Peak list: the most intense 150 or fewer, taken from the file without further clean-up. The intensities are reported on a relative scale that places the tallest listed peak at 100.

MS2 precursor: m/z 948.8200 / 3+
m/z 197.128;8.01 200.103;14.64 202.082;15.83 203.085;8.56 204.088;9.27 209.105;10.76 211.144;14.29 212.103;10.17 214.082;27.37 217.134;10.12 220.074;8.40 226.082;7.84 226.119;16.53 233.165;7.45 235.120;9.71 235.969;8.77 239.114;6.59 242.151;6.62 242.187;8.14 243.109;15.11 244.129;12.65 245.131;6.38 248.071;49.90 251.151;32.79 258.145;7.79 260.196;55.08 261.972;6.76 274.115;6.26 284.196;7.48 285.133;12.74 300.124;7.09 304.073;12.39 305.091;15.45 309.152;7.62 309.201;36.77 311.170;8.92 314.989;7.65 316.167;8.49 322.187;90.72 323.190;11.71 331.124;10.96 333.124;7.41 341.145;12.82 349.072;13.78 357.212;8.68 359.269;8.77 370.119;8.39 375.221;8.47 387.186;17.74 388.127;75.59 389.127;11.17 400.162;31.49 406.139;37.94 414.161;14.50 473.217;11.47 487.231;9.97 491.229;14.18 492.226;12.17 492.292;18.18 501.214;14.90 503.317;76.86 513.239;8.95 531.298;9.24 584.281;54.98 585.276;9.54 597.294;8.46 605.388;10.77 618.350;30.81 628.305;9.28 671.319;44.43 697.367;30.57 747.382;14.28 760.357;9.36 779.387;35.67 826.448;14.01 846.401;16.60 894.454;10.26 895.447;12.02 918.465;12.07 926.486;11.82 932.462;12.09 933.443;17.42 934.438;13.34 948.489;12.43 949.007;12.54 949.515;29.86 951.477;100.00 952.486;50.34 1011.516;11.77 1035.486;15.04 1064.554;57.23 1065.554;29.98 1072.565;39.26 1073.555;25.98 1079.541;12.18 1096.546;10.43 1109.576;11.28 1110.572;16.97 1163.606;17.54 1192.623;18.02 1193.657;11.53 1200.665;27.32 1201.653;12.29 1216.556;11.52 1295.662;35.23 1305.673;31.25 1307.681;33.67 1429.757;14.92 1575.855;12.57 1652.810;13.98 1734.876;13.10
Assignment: SC(+57.02)GTIGLIHAVANNQDKLGFEDGSVLK picked at isotope +1 (confidence 55%); alternatively SC(+57.02)GTIGLIHAVAN(+0.98)NQDKLGFEDGSVLK (confidence 25%); alternatively SC(+57.02)GTIGLIHAVANN(+0.98)QDKLGFEDGSVLK (confidence 5%); alternatively SC(+57.02)GTIGLIHAVANNQ(+0.98)DKLGFEDGSVLK (confidence 5%)
Protein's organism: Homo sapiens
Peak assignments, taking the likeliest candidate: 260.196 [y2] | 359.269 [y3] | 503.317 [y5] | 618.350 [y6] | 747.382 [y7] | 894.454 [y8] | 951.477 [y9] | 1064.554 [y10] | 1307.681 [y12] | 1734.876 [y16] | 248.071 [b2] | 305.091 [b3] | 406.139 [b4] | 1109.576 [b11] | 242.187 [y2-H2O] | 388.127 [b4-H2O] | 501.214 [b5-H2O] | 671.319 [b7-H2O] | 220.074 [a2] | 948.489 [parent^3+] | 226.119 [internal GSV-H2O] | 242.151 [internal AVA] | 244.129 [internal GSV] | 284.196 [internal IGL] | 322.187 [internal IHA] | 357.212 [internal DKL] | 389.127 [internal EDGS] | 323.190 [internal IHA M+1] | 952.486 [y9 M+1] | 1065.554 [y10 M+1] | 1110.572 [b11 M+1]

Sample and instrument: Taxonomy: Homo sapiens. Experimental condition: material: eutopic endometrial stromal cells; method: SILAC spike-in standard, Q Exactive LC-MS/MS. Dissociation method: HCD.